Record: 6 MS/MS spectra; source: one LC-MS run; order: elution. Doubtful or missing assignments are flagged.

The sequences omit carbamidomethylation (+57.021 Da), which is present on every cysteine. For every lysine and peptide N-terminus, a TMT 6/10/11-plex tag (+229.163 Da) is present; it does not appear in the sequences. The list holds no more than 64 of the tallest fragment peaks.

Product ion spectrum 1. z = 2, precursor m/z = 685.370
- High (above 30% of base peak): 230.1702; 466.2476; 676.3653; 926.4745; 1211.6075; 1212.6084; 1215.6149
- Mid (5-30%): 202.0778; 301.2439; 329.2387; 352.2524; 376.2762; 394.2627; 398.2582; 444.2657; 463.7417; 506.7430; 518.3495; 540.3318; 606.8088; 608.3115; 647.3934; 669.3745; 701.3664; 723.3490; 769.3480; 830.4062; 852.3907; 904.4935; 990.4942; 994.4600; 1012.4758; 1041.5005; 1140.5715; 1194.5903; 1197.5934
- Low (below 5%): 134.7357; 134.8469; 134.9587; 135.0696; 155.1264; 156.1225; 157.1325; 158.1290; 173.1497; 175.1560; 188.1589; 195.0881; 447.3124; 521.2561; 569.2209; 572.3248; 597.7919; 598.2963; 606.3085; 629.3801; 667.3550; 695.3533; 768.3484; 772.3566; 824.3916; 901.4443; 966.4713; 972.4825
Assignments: 376.2762 is y1 +K, 447.3124 is y2 +A, 518.3495 is y3 +A, 669.3745 is y4 +E[Cation:Na], 926.4745 is y7 +GAE, 463.7417 is y7 2+, 1041.5005 is y8 +D, 521.2561 is y8 2+, 329.2387 is b1 +V, 444.2657 is b2 +D, 572.3248 is b4 +GA, 701.3664 is b5 +E, 852.3907 is b6 +E[Cation:Na], 994.4600 is b8 +AA, 301.2439 is a1, 824.3916 is a6, 966.4713 is a8, 676.3653 is p-H2O 2+, 230.1702 is tag ion
Potential peptides:
1. VDGAEEAAK plus a sodium ion in place of a proton (+21.982 Da), site not determined	0.90

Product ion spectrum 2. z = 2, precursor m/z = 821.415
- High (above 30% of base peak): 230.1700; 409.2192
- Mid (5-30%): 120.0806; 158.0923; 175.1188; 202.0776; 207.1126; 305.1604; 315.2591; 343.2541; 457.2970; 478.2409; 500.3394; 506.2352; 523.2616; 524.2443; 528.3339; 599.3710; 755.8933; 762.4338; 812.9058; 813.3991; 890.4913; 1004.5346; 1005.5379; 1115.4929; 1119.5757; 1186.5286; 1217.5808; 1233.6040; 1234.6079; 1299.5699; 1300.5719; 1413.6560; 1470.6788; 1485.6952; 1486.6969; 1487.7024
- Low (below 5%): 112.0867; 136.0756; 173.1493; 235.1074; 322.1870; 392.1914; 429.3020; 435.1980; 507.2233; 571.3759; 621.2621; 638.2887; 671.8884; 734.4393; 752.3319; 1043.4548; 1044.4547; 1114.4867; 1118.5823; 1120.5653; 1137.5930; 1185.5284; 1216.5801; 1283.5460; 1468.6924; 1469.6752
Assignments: 175.1188 is y1 +R, 322.1870 is y2 +F, 409.2192 is y3 +S, 524.2443 is y4 +N[Deamidated], 638.2887 is y5 +N, 752.3319 is y6 +N, 1043.4548 is y8 +YQ, 1114.4867 is y9 +A, 1185.5284 is y10 +A, 1299.5699 is y11 +N, 343.2541 is b1 +L, 457.2970 is b2 +N, 528.3339 is b3 +A, 599.3710 is b4 +A, 762.4338 is b5 +Y, 890.4913 is b6 +Q, 1004.5346 is b7 +N, 1118.5823 is b8 +N, 1233.6040 is b9 +N[Deamidated], 158.0923 is y1-NH3, 305.1604 is y2-NH3, 392.1914 is y3-NH3, 506.2352 is y4-H2O, 507.2233 is y4-NH3, 621.2621 is y5-NH3, 1216.5801 is b9-NH3, 315.2591 is a1, 429.3020 is a2, 500.3394 is a3, 571.3759 is a4, 734.4393 is a5, 812.9058 is p-NH3 2+, 207.1126 is AY-CO internal, 235.1074 is AY internal, 112.0867 is imm(R-NH3), 120.0806 is imm(F), 136.0756 is imm(Y), 230.1700 is tag ion, 1005.5379 is b7 iso1, 1044.4547 is y8 iso1
Potential peptides:
1. LNAAYQNNN[Deamidated]SFR	0.98

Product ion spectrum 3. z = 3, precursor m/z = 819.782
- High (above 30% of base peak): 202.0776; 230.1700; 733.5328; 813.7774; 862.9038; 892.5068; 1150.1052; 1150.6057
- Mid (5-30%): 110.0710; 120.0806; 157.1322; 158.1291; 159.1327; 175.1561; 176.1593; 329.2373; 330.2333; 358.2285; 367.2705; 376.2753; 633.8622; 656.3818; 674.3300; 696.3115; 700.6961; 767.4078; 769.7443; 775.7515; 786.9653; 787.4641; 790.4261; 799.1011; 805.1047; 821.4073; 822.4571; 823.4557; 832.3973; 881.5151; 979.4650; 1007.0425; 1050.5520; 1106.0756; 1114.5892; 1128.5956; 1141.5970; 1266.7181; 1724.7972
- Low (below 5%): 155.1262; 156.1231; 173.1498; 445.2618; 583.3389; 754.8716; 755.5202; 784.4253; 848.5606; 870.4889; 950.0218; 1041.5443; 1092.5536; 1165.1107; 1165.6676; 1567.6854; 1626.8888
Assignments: no ion series assigned
Potential peptides: unknown

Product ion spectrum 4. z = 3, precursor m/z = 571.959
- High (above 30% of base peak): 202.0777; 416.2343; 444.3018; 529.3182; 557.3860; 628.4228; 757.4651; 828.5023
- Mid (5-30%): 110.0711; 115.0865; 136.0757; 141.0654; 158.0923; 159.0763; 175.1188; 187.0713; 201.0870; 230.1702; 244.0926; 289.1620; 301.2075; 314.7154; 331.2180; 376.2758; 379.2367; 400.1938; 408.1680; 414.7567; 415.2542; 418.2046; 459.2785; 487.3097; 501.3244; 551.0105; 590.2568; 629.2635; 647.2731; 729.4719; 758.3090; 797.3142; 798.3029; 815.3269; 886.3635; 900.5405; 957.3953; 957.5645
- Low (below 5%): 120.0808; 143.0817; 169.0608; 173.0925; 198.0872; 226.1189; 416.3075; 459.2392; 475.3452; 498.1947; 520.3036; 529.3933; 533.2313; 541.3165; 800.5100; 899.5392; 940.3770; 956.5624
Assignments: no ion series assigned
Potential peptides: unknown

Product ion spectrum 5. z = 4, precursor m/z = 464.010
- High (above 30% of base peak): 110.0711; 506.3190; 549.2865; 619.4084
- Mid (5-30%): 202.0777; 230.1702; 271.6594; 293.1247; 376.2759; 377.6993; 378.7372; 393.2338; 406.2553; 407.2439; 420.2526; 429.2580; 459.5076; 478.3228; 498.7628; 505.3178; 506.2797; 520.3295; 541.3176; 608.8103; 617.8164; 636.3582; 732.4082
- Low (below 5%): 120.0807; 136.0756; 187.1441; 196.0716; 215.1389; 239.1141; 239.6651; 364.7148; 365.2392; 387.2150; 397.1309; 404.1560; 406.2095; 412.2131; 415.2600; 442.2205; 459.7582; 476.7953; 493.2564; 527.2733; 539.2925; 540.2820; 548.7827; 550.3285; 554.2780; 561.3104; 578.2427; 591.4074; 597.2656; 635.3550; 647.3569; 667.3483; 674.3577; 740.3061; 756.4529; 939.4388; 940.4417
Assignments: 376.2759 is y1 +K, 520.3295 is y3 +GS, 635.3550 is y4 +D, 732.4082 is y5 +P, 442.2205 is y6 2+ +E[Cation:Na], 498.7628 is y7 2+ +I, 549.2865 is y8 2+ +T, 617.8164 is y9 2+ +H, 412.2131 is y9 3+, 674.3577 is y10 2+ +L, 393.2338 is b1 +Y, 506.3190 is b2 +I, 619.4084 is b3 +L, 378.7372 is b4 2+ +H, 429.2580 is b5 2+ +T, 561.3104 is b7 2+ +IE[Cation:Na], 667.3483 is b9 2+ +PD, 540.2820 is y8-H2O 2+, 608.8103 is y9-H2O 2+, 420.2526 is b5-H2O 2+, 476.7953 is b6-H2O 2+, 365.2392 is a1, 478.3228 is a2, 591.4074 is a3, 459.5076 is p-H2O 4+, 459.7582 is p-NH3 4+, 187.1441 is TI-CO internal, 215.1389 is TI internal, 239.1141 is HT internal, 110.0711 is imm(H), 136.0756 is imm(Y), 230.1702 is tag ion
Potential peptides:
1. YILHTIEPDGSK plus a sodium ion in place of a proton (+21.982 Da), site not determined	0.90

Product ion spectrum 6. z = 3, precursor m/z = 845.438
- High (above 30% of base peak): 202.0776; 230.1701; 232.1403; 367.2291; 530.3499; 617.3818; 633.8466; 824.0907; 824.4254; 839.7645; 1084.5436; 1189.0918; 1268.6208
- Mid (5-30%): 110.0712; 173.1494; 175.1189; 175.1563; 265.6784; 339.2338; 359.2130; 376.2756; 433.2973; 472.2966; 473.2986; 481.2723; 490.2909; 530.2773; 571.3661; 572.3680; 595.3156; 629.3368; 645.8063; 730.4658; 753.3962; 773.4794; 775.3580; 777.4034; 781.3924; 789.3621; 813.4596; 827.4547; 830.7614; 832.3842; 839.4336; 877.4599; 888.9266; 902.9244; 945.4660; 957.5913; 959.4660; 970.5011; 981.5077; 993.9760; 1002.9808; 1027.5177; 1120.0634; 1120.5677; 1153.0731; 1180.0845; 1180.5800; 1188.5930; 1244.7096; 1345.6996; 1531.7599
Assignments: 376.2756 is y1 +K, 433.2973 is y2 +G, 530.3499 is y3 +P, 265.6784 is y3 2+, 617.3818 is y4 +S, 730.4658 is y5 +L, 957.5913 is y7 +NL, 633.8466 is y10 2+ +TGE[Cation:Na], 777.4034 is y13 2+ +ATD, 877.4599 is y15 2+ +SL, 970.5011 is y16 2+ +W, 1027.5177 is y17 2+ +N, 1084.5436 is y18 2+ +N, 367.2291 is b1 +H, 481.2723 is b2 +N, 595.3156 is b3 +N, 781.3924 is b4 +W, 981.5077 is b6 +SL, 1268.6208 is b9 +ATD, 789.3621 is b12 2+ +TGE[Cation:Na], 902.9244 is b14 2+ +NL, 959.4660 is b15 2+ +L, 1002.9808 is b16 2+ +S, 993.9760 is b16-H2O 2+, 339.2338 is a1, 753.3962 is a4, 839.4336 is p-H2O 3+, 839.7645 is p-NH3 3+, 110.0712 is imm(H), 230.1701 is tag ion
Potential peptides:
1. HNNWSLATDTGENLLSPGK with a sodium ion in place of a proton (+21.982 Da); the site is not settled	0.90

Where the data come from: Sample species: Chryseobacterium sp. P567. Recorded for this sample: strain: WX1; material: cells; time: 24 h; medium: doxycycline degradation medium. Proteins were proteolysed with trypsin. Instrument: Orbitrap Exploris 480; fragmentation: HCD.